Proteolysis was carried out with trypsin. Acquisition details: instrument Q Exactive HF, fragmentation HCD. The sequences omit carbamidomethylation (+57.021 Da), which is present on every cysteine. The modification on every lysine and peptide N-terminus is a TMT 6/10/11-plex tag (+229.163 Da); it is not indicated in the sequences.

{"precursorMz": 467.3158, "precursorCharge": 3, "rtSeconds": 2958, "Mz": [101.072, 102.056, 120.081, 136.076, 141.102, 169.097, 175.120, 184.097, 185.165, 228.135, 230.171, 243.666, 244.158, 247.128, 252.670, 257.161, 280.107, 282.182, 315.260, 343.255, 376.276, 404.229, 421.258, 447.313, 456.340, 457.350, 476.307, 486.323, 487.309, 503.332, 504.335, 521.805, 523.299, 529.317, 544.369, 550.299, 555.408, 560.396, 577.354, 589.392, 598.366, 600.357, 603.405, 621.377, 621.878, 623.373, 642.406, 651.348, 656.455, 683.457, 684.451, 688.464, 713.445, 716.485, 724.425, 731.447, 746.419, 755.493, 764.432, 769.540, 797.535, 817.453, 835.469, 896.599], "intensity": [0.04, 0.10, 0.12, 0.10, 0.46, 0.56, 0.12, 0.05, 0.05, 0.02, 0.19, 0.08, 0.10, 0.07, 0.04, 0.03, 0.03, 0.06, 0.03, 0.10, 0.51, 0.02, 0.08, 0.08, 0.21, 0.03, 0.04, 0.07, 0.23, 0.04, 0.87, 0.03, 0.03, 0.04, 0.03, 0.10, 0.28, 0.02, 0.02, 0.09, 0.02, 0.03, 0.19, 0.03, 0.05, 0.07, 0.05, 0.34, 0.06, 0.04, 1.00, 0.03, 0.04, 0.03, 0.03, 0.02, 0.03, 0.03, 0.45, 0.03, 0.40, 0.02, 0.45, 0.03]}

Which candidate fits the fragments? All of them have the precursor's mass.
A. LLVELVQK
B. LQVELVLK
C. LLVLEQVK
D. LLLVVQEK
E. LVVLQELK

A, which is LLVELVQK. Looking at matched b and y ions, we get 11 for A, 2 for B, 6 for C, 3 for D and 2 for E.

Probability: 99%
Fragment annotation:
y1 376.276
y2 504.335
y2(2+) 252.670
y3 603.405
y4 716.485
b1 343.255
b2 456.340
b3 555.408
b4 684.451
b5 797.535
b6 896.599
y2-H2O 486.323
y2-NH3 487.309
y2-NH3(2+) 244.158
a1 315.260
a4 656.455
a5 769.540
int. VQ 228.135
imm Q 101.072
imm E 102.056
cleaved tag 230.171